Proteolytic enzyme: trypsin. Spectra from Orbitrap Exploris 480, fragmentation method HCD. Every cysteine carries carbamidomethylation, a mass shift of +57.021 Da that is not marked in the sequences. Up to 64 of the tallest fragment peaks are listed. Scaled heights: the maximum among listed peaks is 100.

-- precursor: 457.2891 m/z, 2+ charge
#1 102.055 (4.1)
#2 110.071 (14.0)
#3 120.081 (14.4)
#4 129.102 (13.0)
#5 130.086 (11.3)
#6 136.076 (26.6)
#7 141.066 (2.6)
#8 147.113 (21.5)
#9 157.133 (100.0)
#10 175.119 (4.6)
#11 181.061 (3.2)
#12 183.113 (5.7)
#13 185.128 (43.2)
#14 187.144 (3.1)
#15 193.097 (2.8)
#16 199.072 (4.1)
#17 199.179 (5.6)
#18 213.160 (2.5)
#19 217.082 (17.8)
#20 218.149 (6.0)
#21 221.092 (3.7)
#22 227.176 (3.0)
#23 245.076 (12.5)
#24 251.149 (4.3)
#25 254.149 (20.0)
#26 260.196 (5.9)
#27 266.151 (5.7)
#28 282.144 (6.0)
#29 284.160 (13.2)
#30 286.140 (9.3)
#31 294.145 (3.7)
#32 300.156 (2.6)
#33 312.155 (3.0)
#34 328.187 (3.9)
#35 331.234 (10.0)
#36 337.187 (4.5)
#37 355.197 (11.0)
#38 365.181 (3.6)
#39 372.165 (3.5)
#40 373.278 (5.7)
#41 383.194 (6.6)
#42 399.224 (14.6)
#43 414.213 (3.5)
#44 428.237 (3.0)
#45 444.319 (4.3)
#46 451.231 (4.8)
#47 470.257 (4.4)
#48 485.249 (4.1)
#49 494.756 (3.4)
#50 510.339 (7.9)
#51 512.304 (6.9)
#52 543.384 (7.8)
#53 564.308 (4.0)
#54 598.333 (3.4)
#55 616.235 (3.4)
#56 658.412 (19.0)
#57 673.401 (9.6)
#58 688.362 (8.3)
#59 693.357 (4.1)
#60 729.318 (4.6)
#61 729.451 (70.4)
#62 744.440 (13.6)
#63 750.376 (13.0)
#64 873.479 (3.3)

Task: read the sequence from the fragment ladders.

The precursor is at m/z 457.2891, its charge is 2+, and its neutral mass is 912.564 Da.

Start at 19.018 (water plus a proton) and follow the y series from the C-terminus:
y1 147.113: +128.095 = K
y2 218.149: +71.036 = A
y3 331.234: +113.085 = L/I
y4 444.319: +113.085 = L/I
y5 543.384: +99.065 = V
y6 658.412: +115.028 = D
y7 729.451: +71.039 = A
The gap from the last y ion to the whole peptide (MH+) is 184.12, which corresponds to perhaps A + L/I (order unknown)

Beginning at a proton (1.007), read the b ions from the N-terminus:
b2 185.128: +184.121 = perhaps A + L/I (order unknown)
b? 470.257: +285.129 = perhaps E + R, or V + W (order unknown)

So far the sequence reads [184.121 Da]ADVLLAK, with masses in place of the unread parts. Read L as L or I.

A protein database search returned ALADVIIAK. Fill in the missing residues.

184.121 = AL (calculated 184.121)
Peptide mass: 912.564 Da (calculated).

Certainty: 0.99
Ion assignments:
  129.10 y1-H2O
  130.09 y1-NH3
  147.11 y1
  157.13 a2
  185.13 b2
  199.18 internal II-CO
  213.16 internal VI
  218.15 y2
  227.18 internal II
  286.14 internal ADV
  300.16 internal LAD
  328.19 internal DVI
  331.23 y3
  399.22 internal LADV
  444.32 y4
  470.26 b5
  543.38 y5
  658.41 y6
  729.45 y7